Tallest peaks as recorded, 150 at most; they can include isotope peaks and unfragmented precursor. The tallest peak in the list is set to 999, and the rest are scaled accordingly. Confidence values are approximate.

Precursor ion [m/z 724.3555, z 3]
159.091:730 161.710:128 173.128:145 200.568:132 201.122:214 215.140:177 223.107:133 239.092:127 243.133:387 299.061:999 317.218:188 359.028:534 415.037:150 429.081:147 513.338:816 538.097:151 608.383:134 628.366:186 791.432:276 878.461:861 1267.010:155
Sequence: IETVSIGEDYWSYDPVVAK - strong, 90%
PTMs: none; Molecular formula: C100H147N21O33; Monoisotopic mass: 2170.0470 Da; Share of listed intensity explained: 57%; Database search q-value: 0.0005; Source protein: Tetratricopeptide repeat protein (Fjoh_0660, A5FM68); Position in protein: 165-183; Species: Flavobacterium johnsoniae
What each peak is: 159.09 = imm W, 201.12 = y2-17, 215.14 = a2, 243.13 = b2, 317.22 = y3, 513.34 = y5, 628.37 = y6, 791.43 = y7, 878.46 = y8

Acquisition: Source species: Flavobacterium johnsoniae. Recorded for this sample: strain: CJ1827 (streptomycin-resistant derivative of ATCC 17061); material: cell lysate; medium: Casitone Yeast Extract (CYE); extract: anti-GFP co-immunoprecipitation after DSSO cross-linking. Peptides were produced with trypsin as the protease. Spectrometer: Q Exactive Plus. Fragment peaks have been charge-reduced to 1+ wherever their charge could be determined.